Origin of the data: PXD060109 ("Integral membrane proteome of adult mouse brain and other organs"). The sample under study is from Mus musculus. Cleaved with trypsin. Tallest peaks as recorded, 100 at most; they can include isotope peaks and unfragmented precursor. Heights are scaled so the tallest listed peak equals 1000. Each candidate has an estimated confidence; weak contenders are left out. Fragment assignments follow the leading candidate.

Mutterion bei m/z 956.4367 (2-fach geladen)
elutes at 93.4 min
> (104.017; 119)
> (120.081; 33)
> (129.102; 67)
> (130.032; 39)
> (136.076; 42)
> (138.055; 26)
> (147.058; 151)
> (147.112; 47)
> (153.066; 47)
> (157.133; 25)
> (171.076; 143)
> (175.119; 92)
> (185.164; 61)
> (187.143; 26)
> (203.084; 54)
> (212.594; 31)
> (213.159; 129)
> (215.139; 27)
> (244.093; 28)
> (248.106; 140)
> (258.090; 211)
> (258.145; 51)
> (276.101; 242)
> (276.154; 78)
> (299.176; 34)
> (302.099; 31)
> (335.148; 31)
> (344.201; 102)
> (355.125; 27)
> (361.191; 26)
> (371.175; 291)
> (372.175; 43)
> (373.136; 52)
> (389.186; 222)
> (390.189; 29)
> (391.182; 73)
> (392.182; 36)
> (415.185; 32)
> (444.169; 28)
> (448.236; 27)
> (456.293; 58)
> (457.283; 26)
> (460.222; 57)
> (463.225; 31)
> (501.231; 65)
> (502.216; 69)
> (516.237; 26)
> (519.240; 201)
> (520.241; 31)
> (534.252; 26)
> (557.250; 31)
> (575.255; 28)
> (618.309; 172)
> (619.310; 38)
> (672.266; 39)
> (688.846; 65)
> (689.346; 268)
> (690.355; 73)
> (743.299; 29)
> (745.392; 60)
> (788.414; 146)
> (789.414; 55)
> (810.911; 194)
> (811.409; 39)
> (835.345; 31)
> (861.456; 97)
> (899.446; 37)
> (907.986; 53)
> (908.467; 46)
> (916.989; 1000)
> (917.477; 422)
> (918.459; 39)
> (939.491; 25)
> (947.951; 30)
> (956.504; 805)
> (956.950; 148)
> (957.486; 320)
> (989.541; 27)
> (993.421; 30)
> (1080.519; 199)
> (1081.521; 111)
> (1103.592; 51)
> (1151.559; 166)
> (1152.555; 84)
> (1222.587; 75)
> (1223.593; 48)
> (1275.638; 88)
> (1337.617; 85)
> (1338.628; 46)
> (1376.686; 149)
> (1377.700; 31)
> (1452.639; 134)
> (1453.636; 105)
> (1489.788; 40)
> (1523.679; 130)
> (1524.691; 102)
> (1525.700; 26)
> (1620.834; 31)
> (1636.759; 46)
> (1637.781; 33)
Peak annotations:
  147.112 y1 +K
  276.154 y2 +E
  391.182 y3 +D
  519.240 y4 +Q
  618.309 y5 +V
  689.346 y6 +A
  788.414 y7 +V
  1080.519 y9 +YE
  1151.559 y10 +A
  1222.587 y11 +A
  1337.617 y12 +D
  1452.639 y13 +D
  1523.679 y14 +A
  1636.759 y15 +L
  276.101 b2 +C[Propionamide]T
  389.186 b3 +L
  460.222 b4 +A
  575.255 b5 +D
  129.102 y1-H2O
  258.145 y2-H2O
  501.231 y4-H2O
  502.216 y4-NH3
  899.446 y8-H2O
  258.090 b2-H2O
  371.175 b3-H2O
  672.266 b6-H2O
  743.299 b7-H2O
  147.058 a1
  248.106 a2
  361.191 a3
  187.143 int. TL-CO
  215.139 int. TL
  244.093 int. QD
  302.099 int. ADD
  355.125 int. QDE-H2O
  373.136 int. QDE
  392.182 int. YEV
  415.185 int. LADD
  136.076 imm. Y
  372.175 b3-H2O isotope
  390.189 b3 isotope
  520.241 y4 isotope
  619.310 y5 isotope
  690.355 y6 isotope
  789.414 y7 isotope
  1081.521 y9 isotope
  1152.555 y10 isotope
  1223.593 y11 isotope
  1338.628 y12 isotope
  1453.636 y13 isotope
  1524.691 y14 isotope
  1525.700 y14 2nd isotope
Leading candidate: C[Propionamide]TLADDAAYEVAVQDEK - 70%
Neutral mass: 1910.859 Da